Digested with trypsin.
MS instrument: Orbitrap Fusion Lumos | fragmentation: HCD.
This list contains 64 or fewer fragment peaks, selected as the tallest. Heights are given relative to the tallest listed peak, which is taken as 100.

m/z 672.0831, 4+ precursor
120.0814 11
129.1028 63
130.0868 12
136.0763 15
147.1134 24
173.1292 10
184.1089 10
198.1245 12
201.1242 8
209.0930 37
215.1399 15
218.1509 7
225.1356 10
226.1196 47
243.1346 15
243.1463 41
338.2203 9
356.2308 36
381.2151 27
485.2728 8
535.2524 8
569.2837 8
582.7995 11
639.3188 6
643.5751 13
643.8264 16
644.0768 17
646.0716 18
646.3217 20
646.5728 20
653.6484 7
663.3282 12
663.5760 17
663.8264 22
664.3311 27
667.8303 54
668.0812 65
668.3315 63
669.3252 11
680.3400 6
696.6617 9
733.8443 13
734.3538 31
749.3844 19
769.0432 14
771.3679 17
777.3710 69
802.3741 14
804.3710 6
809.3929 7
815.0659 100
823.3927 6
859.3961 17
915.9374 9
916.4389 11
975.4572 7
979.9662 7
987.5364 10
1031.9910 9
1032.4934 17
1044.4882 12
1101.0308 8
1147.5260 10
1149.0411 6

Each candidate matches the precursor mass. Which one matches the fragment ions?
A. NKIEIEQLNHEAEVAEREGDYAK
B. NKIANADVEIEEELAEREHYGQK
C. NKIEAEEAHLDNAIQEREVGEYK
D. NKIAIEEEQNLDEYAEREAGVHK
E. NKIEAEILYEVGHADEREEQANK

Pick A, NKIEIEQLNHEAEVAEREGDYAK.

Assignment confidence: almost certain, 99%
Fragment matches:
y21+++: 815.07
y20+++: 777.37
prec-NH3++++ isotope: 668.08
y1-H2O+: 129.10
prec-NH3++++ 2nd isotope: 668.33
prec-NH3++++: 667.83
b2-NH3+: 226.12
b2+: 243.15
b3+: 356.23
y19+++: 734.35
y3+: 381.22
y1+: 147.11
y22++++ 2nd isotope: 644.08
y15++: 859.40
y22++++ isotope: 643.83
internal IE-CO: 215.14
internal IE: 243.13
Y immonium: 136.08
y14++: 802.37
b20+++: 769.04
y13++: 733.84
y22++++: 643.58
y18++: 1044.49
y1-NH3+: 130.09
y16++ isotope: 916.44
y12++: 669.33
b2-H2O+: 225.14
y18+++: 696.66
b3-H2O+: 338.22
y16++: 915.94
y14+++: 535.25
y10++: 569.28
b4+: 485.27
y19++: 1101.03
y2-NH3+: 201.12
y17++: 979.97
y17+++: 653.65
y2+: 218.15
b21+++: 823.39